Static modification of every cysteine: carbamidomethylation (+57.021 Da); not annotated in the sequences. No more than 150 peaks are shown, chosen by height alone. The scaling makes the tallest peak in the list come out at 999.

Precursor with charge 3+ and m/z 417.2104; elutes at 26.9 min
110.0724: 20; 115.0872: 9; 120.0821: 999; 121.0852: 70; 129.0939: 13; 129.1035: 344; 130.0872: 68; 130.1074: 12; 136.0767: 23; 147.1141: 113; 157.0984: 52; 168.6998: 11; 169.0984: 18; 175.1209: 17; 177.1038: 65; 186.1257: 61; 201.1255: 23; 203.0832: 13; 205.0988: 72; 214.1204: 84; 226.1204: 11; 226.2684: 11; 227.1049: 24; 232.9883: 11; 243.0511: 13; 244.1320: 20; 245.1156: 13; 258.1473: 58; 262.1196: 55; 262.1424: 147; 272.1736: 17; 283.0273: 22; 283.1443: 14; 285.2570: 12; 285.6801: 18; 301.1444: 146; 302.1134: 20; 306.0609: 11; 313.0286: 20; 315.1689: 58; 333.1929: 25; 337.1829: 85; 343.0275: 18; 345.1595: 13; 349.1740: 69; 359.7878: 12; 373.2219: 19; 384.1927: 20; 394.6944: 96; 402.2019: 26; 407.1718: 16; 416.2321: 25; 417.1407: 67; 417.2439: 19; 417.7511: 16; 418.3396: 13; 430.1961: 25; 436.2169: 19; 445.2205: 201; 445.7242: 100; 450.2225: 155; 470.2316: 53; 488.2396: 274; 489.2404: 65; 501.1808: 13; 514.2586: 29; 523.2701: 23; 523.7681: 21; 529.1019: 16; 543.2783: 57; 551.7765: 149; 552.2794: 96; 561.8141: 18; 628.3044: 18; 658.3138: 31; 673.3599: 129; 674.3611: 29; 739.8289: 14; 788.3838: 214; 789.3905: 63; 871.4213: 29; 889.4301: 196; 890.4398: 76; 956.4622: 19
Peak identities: y1 at 147.1141, y2 at 262.1424, y4 at 488.2396, y6 at 673.3599, y6^2+ at 337.1829, y7 at 788.3838, y7^2+ at 394.6944, y8 at 889.4301, y8^2+ at 445.2205, y10^2+ at 523.2701, y11^2+ at 551.7765, b2 at 205.0988, b3 at 262.1196, y1-H2O at 129.1035, y1-NH3 at 130.0872, y2-H2O at 244.1320, y2-NH3 at 245.1156, y4-H2O at 470.2316, y8-H2O at 871.4213, y8-H2O^2+ at 436.2169, y10-H2O^2+ at 514.2586, a2 at 177.1038, internal-GV at 157.0984, internal-GK at 186.1257, internal-VT at 201.1255, internal-GGV at 214.1204, internal-PE at 227.1049, internal-GVT at 258.1473, internal-GGVT at 315.1689, internal-TN[+0.9840]GK at 402.2019, F immonium at 120.0821, F immonium isotope at 121.0852, y1-H2O isotope at 130.1074, y8^2+ isotope at 445.7242, y4 isotope at 489.2404, y10^2+ isotope at 523.7681, y11^2+ isotope at 552.2794, y6 isotope at 674.3611, y7 isotope at 789.3905, y8 isotope at 890.4398
Leading candidate: FGGVTN[+0.9840]GKPEDK (prob. 99%)
Calculated mass: 1248.5986 Da
Precursor error: +8.6 ppm
Intensity explained: 79%
Bond coverage: 9 of 11
Protein: Complex I assembly factor ACAD9, mitochondrial (ACAD9, Q9H845)
Residues: 251-262
Protein's organism: Homo sapiens
Order not shown by the fragments: G7-K8, P9-E10

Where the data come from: The sample analysed here came from Homo sapiens. Fragment ions were generated by HCD.